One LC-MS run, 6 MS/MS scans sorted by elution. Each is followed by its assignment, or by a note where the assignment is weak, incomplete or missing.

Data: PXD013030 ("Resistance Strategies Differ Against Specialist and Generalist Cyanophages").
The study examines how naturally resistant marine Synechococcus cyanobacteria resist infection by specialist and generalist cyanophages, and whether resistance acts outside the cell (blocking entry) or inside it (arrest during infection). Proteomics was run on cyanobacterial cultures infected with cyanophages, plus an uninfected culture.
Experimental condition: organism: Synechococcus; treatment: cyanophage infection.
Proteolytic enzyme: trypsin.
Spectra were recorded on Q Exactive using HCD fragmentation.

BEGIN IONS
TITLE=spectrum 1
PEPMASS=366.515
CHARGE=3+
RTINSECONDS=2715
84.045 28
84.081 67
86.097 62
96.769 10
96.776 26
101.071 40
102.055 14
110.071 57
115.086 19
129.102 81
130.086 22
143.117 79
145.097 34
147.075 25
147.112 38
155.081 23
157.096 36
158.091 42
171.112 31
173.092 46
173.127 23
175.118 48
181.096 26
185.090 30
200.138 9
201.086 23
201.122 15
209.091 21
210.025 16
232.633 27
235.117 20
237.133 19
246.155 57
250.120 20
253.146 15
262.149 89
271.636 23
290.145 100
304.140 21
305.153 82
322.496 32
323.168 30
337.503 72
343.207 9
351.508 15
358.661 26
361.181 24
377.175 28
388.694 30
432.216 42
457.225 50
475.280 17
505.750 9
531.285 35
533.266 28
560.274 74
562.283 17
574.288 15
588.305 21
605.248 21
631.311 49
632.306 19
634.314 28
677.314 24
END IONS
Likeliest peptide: SPHVDK(cam)DSR
Assignment confidence: likely, 70%
Could also be: something unlisted [long shot, 30%]
Annotated peaks: y1+ at 175.12, y2+ at 262.15, y3+ at 377.18, y4+ at 562.28, y5+ at 677.31, y6++ at 388.69, y7++ at 457.23, y7+++ at 305.15, y8++ at 505.75, y8+++ at 337.50, b2+ at 185.09, b6++ at 361.18, y1-NH3+ at 158.09, b3-H2O+ at 304.14, a2+ at 157.10, imm. H at 110.07

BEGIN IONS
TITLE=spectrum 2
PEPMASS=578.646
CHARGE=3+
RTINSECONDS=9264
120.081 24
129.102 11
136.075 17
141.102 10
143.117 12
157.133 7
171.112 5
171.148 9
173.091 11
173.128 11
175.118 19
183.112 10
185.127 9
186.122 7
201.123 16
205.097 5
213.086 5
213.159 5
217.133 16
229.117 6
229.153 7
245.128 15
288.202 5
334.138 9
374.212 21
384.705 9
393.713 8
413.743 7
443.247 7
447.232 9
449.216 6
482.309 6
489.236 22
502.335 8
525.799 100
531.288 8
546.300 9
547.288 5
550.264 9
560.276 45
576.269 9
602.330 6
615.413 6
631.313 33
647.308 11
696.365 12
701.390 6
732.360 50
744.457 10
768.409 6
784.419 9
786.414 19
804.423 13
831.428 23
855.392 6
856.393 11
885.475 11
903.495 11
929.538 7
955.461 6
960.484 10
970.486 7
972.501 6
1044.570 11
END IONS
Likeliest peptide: MK(cam)SVVTTVVTAADAAGR
Assignment confidence: toss-up, 40%
Could also be: (cam)-MKSVVTTVVTAADAAGR [long shot, 20%]; M(cam)KSVVTTVVTAADAAGR [long shot, 5%]; something unlisted [long shot, 35%]
These differ only in where the modification sits.
Annotated peaks (best match): y1+ at 175.12, y4+ at 374.21, y5+ at 489.24, y6+ at 560.28, y7+ at 631.31, y8+ at 732.36, y9+ at 831.43, b5+ at 602.33, b7+ at 804.42, b8+ at 903.50, b7-H2O+ at 786.41, b7-H2O++ at 393.71, b8-H2O+ at 885.48, b8-H2O++ at 443.25

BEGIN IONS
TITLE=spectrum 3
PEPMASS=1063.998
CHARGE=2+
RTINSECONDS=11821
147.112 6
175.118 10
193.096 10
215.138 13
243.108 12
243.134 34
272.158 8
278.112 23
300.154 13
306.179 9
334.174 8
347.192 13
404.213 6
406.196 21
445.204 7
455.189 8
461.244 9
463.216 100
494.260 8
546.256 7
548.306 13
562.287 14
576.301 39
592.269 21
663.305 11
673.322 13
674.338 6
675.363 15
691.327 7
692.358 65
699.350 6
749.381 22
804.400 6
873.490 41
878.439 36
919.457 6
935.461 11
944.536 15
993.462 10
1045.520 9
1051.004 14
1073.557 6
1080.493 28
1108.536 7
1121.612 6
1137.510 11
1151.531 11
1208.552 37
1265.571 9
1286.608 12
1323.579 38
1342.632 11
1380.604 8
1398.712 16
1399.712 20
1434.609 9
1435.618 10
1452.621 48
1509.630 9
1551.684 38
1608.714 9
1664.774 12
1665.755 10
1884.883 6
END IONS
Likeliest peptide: unassigned

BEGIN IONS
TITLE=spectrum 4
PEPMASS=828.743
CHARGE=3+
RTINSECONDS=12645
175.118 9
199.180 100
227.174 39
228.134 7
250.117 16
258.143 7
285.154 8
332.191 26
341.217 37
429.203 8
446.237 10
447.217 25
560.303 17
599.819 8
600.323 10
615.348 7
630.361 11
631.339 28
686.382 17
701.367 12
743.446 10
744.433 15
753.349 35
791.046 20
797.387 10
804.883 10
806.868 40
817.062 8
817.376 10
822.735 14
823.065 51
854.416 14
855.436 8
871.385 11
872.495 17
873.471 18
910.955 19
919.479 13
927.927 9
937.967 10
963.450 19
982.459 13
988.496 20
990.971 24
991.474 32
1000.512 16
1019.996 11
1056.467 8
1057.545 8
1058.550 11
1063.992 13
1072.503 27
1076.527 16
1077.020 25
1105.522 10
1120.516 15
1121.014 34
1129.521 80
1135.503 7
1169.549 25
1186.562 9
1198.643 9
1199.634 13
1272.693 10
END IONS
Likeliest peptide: LINYC(cam)LVTGGTGPLDELAINGQK with a potassium ion in place of a proton (+37.956 Da); the site is not settled
Assignment confidence: very likely, 90%
Annotated peaks: y3+ at 332.19, y4+ at 446.24, y6+ at 630.36, y7+ at 743.45, y16++ at 804.88, y17++ at 854.42, y18++ at 910.96, y19++ at 990.97, y20++ at 1072.50, y21++ at 1129.52, y21+++ at 753.35, y22+++ at 791.05, b2+ at 227.17, b3+ at 341.22, y2-NH3+ at 258.14, y4-NH3+ at 429.20, y19-NH3++ at 982.46, y20-NH3++ at 1063.99, y21-H2O++ at 1120.52, y21-NH3++ at 1121.01, a2+ at 199.18, precursor-H2O+++ at 822.74, precursor-NH3+++ at 823.07, internal IN at 228.13, internal ING at 285.15, y19++ iso1 at 991.47

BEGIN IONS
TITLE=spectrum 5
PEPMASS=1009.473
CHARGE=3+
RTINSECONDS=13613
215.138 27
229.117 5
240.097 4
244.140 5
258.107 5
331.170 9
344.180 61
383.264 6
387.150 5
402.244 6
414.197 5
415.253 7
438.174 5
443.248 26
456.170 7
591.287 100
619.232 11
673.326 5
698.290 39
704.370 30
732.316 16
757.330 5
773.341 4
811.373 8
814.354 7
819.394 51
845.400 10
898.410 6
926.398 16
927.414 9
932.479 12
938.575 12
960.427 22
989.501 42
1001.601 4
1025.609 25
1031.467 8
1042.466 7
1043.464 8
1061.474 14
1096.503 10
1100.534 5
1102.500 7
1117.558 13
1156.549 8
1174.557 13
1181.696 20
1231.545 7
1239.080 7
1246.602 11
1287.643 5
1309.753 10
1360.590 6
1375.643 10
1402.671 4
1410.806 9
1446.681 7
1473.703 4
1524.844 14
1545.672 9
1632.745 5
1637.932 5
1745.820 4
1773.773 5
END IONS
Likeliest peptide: TIEVPDDQYILDAAEEQGIDLP(ox)YSC(cam)R
Assignment confidence: toss-up, 45%
Could also be: something unlisted [toss-up, 55%]
Annotated peaks: y5+ at 698.29, y6+ at 811.37, y7+ at 926.40, y9+ at 1096.50, b2+ at 215.14, b3+ at 344.18, b4+ at 443.25, b8+ at 898.41, b9+ at 1061.47, b10+ at 1174.56, b11+ at 1287.64, b12+ at 1402.67, b13+ at 1473.70, b9-H2O+ at 1043.46, b10-H2O+ at 1156.55, a4+ at 415.25, internal DAA at 258.11, internal EEQ at 387.15, internal QGID at 414.20, internal PDDQ at 456.17, internal PDDQY at 619.23, internal PDDQYI at 732.32

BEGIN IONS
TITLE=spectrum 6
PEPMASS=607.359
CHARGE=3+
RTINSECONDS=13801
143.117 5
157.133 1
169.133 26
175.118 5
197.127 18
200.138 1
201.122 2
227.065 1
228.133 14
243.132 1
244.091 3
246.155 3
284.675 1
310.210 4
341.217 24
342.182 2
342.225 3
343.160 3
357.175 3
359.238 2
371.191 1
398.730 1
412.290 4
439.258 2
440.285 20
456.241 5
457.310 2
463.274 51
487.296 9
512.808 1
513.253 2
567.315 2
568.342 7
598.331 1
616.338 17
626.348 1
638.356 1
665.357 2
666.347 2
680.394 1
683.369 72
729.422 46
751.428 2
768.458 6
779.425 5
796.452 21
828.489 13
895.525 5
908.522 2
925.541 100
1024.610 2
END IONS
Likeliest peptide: (cam)-IGLVQDLVPVLEQIAR
Assignment confidence: likely, 70%
Could also be: something unlisted [long shot, 30%]
Annotated peaks: y1+ at 175.12, y2+ at 246.16, y3+ at 359.24, y4+ at 487.30, y5+ at 616.34, y6+ at 729.42, y7+ at 828.49, y8+ at 925.54, y8++ at 463.27, y9+ at 1024.61, y9++ at 512.81, b2+ at 228.13, b3+ at 341.22, b4+ at 440.29, b5+ at 568.34, b6+ at 683.37, b7+ at 796.45, b8+ at 895.53, y5-H2O+ at 598.33, y8-NH3+ at 908.52, b6-H2O+ at 665.36, b6-NH3+ at 666.35, b7-NH3+ at 779.43, a1+ at 143.12, a2+ at 200.14, a4+ at 412.29, a7+ at 768.46, internal VP-CO at 169.13, internal VP at 197.13, internal LE at 243.13, internal QD at 244.09, internal LVP at 310.21, internal VQD at 343.16, internal QDL at 357.18, internal LEQ at 371.19, internal LVQD at 456.24, internal PVLEQ at 567.32, internal PVLEQI at 680.39